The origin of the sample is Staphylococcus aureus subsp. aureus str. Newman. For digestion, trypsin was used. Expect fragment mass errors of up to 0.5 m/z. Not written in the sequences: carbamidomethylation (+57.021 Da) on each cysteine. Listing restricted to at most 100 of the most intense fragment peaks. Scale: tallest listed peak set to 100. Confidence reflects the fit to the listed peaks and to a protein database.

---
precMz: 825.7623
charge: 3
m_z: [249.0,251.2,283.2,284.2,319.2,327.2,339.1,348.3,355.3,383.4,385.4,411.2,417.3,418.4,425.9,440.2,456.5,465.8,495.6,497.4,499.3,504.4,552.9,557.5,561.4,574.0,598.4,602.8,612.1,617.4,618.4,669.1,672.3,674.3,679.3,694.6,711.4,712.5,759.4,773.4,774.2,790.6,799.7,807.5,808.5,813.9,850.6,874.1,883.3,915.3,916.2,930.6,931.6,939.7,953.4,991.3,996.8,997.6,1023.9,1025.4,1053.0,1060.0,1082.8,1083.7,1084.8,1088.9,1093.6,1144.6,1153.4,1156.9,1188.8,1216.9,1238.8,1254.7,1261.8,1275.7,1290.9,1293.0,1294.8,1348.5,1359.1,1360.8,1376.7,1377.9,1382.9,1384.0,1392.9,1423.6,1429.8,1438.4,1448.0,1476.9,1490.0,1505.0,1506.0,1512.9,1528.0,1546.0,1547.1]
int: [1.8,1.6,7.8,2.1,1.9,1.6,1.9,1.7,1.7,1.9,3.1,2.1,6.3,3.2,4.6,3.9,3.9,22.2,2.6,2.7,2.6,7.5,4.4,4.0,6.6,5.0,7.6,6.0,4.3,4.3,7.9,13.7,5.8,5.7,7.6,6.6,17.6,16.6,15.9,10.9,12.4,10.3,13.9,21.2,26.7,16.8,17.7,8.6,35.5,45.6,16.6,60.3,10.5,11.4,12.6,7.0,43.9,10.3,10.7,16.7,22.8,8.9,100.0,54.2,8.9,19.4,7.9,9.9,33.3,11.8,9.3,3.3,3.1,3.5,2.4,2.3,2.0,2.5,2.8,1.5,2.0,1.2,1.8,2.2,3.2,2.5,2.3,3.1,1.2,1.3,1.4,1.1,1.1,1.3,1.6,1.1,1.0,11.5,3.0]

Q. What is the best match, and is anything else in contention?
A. VAEALNILDISDKYPSELSGGQR
Reliability: almost certain

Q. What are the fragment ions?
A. y4 = 417.3, y5 +S = 504.4, y6 +L = 617.4, y9 +PSE = 930.6, y9 2+ = 465.8, y10 +Y = 1093.6, y12 2+ +DK = 669.1, y13 +S = 1423.6, y16 2+ +LDI = 883.3, y18 2+ +NI = 996.8, y20 2+ +AL = 1088.9, y21 2+ +E = 1153.4, y22 2+ +A = 1188.8, b6 = 598.4, b7 +I = 711.4, b12 = 1254.7, b13 +K = 1382.9, b14 +Y = 1546.0, b14 2+ = 773.4, y16-H2O 2+ = 874.1, b8-NH3 = 807.5, b11-H2O 2+ = 561.4, b9 or y17 2+ = 939.7, y19 2+ or b10 = 1053.0, y9 isotope = 931.6, b13 isotope = 1384.0, b14 isotope = 1547.1

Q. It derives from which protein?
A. Putative hemin import ATP-binding protein HrtA (vraF, A0A0H3KEW7), residues 127 to 149.

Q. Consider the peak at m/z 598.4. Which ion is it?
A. Peak at m/z 598.4, assigned b6: the first 6 residues (VAEALN), charge 1+.